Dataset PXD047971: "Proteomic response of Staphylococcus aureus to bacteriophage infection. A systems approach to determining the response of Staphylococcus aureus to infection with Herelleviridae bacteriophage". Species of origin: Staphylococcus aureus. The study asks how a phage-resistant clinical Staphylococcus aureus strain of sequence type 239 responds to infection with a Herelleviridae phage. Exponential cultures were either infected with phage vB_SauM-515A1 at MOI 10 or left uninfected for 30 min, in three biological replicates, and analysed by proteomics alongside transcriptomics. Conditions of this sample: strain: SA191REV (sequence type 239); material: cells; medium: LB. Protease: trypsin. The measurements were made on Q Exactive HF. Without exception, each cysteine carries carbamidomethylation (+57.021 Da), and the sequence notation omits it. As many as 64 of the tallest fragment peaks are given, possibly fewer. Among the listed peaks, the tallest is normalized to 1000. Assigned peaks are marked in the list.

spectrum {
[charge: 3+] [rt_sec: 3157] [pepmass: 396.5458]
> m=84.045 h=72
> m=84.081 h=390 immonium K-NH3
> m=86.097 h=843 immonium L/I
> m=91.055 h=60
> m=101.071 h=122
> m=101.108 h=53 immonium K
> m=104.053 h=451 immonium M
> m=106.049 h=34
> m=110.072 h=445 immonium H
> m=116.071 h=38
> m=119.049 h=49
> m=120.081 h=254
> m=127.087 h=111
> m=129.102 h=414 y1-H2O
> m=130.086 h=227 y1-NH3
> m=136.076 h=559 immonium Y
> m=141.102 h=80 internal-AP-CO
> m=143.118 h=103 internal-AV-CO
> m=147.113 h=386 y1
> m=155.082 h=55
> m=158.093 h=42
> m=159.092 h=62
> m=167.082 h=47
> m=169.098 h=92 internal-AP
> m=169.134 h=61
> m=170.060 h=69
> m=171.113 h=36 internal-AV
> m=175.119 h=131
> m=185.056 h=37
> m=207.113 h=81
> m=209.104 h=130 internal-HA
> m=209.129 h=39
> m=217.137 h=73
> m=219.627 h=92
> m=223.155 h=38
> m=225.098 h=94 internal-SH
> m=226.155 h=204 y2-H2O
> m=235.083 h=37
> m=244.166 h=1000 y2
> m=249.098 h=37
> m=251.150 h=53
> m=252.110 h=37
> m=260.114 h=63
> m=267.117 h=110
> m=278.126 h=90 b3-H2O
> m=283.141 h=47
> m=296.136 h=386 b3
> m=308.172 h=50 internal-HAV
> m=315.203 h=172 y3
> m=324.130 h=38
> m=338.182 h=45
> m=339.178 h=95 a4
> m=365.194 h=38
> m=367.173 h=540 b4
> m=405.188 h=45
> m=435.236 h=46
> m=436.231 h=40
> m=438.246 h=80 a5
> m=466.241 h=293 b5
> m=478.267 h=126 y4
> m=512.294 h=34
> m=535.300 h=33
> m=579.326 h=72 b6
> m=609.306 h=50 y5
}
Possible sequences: {"ASHAVLMYAPK": "99%"}
Calculated monoisotopic mass: 1186.6169 Da
Intensity explained: 77%
Bonds covered: 8 of 10
Precursor neutral mass: 1186.616 Da
Stretches of unproven order: A1-H3